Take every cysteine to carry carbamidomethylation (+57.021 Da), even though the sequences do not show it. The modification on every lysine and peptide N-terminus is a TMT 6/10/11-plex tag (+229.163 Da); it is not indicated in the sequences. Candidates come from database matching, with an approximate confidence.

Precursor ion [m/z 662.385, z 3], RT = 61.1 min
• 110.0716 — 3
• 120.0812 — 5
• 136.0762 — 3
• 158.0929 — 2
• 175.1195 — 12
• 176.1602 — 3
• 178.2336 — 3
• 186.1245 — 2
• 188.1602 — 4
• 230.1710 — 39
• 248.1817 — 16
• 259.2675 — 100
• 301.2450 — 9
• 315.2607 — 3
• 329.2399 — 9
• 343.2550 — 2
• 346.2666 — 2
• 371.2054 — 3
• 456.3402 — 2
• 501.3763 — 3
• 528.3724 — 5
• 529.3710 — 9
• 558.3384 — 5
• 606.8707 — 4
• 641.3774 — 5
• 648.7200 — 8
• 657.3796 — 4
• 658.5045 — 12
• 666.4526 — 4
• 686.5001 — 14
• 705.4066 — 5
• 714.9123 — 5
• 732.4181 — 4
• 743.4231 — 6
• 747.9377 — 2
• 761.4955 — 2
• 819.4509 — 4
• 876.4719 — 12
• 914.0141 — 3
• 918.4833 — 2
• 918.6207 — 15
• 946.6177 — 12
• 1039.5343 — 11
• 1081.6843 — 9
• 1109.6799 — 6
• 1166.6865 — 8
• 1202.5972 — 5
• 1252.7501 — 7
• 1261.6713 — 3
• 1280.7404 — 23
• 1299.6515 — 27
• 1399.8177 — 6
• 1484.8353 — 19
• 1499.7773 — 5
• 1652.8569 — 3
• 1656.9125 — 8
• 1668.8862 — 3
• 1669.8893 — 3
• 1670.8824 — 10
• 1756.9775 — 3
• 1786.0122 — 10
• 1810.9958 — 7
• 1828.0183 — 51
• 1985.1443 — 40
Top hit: VKPYYGNFGINVR (99%)
Mods: only the fixed ones
Elemental formula: C88[13C]8H147N21[15N]2O22
Monoisotopic mass: 1984.1300 Da
Backbone bonds with an ion: 10 of 12
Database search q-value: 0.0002
Source protein: Probable glycine dehydrogenase (decarboxylating) subunit 2 (gcvPB, P54377)
Location: 324-336
Organism: Bacillus subtilis
Observed mass: 1984.133 Da
What each peak is:
imm F: 120.0812
imm Y: 136.0762
y1-NH3+: 158.0929
y1+: 175.1195
intact tag: 230.1710
a1+: 301.2450
b1+: 329.2399
y3-NH3+: 371.2054
y5+: 558.3384
a2+: 658.5045
b2+: 686.5001
y6+: 705.4066
y7+: 819.4509
y8+: 876.4719
a4+: 918.6207
b4+: 946.6177
y9+: 1039.5343
a5+: 1081.6843
b5+: 1109.6799
y10+: 1202.5972
a7+: 1252.7501
b7+: 1280.7404
y11+: 1299.6515
b9+: 1484.8353
y12+: 1656.9125
p+: 1985.1443

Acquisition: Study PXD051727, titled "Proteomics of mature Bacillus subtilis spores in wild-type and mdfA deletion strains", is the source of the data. Sample organism: Bacillus subtilis PY79. Conditions of this sample: strain: PY79; material: mature spores; extract: high pH reversed-phase peptide fraction; fraction: 8. The protease used was trypsin. Source instrument: Orbitrap Fusion.